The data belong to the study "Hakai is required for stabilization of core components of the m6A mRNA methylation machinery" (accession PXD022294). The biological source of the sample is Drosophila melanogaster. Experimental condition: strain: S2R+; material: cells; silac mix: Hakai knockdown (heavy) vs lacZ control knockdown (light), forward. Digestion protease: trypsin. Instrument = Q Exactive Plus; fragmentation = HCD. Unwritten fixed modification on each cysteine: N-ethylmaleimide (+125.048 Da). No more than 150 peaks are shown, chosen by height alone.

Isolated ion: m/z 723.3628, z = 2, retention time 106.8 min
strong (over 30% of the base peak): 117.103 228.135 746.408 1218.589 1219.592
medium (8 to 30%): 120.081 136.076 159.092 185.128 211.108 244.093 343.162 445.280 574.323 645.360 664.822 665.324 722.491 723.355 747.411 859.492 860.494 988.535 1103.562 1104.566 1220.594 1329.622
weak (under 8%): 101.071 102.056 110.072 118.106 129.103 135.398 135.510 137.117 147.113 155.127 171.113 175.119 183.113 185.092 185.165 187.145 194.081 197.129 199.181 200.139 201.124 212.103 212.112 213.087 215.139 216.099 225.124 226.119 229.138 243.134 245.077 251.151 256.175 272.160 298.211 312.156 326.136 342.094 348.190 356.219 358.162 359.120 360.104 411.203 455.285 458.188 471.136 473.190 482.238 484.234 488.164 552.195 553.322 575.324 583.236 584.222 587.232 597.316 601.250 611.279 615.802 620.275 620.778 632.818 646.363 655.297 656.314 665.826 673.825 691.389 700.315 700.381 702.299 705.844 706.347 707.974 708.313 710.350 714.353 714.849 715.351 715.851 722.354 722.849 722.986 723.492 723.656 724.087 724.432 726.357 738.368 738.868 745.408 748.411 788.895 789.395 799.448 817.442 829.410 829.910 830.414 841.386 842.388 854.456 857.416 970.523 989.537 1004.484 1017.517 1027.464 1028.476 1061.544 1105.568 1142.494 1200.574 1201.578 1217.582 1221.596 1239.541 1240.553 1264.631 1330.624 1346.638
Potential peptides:
1) VQDDELTAEFLR(+10.01): confident
Error: +2.6 ppm
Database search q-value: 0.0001
Taxon: Drosophila melanogaster
Neutral mass: 1444.711 Da
Order not shown by the fragments: none
Assigned peaks:
- imm(Q), 101.071
- imm(E), 102.056
- imm(F), 120.081
- y1, 185.128
- LT-CO internal, 187.145
- LT-H2O internal, 197.129
- a2, 200.139
- b2-NH3, 211.108
- b2-NH3 isotope, 212.112
- LT internal, 215.139
- QD-CO internal, 216.099
- EL-H2O internal, 225.124
- b2, 228.135
- b2 isotope, 229.138
- EL internal, 243.134
- QD internal, 244.093
- DE internal, 245.077
- y2, 298.211
- b3-NH3, 326.136
- DDE-H2O internal, 342.094
- b3, 343.162
- DEL internal, 358.162
- QDD internal, 359.120
- DDE internal, 360.104
- y3, 445.280
- b4, 458.188
- DDEL internal, 473.190
- QDDE internal, 488.164
- y4, 574.323
- y4 isotope, 575.324
- b5, 587.232
- y5, 645.360
- y5 isotope, 646.363
- y11-H2O++, 664.822
- y11-H2O++ isotope, 665.324
- y11-H2O++ 2nd isotope, 665.826
- y11++, 673.825
- b6, 700.315
- p-H2O++, 714.353
- p-NH3++, 714.849
- p-NH3++ isotope, 715.351
- p-NH3++ 2nd isotope, 715.851
- y6, 746.408
- y6 isotope, 747.411
- y6 2nd isotope, 748.411
- y7, 859.492
- y7 isotope, 860.494
- y8-H2O, 970.523
- y8, 988.535
- y8 isotope, 989.537
- y9, 1103.562
- y9 isotope, 1104.566
- y9 2nd isotope, 1105.568
- y10-H2O, 1200.574
- y10-H2O isotope, 1201.578
- y10, 1218.589
- y10 isotope, 1219.592
- y10 2nd isotope, 1220.594
- y10 3rd isotope, 1221.596
- y11-NH3, 1329.622
- y11-NH3 isotope, 1330.624
- y11, 1346.638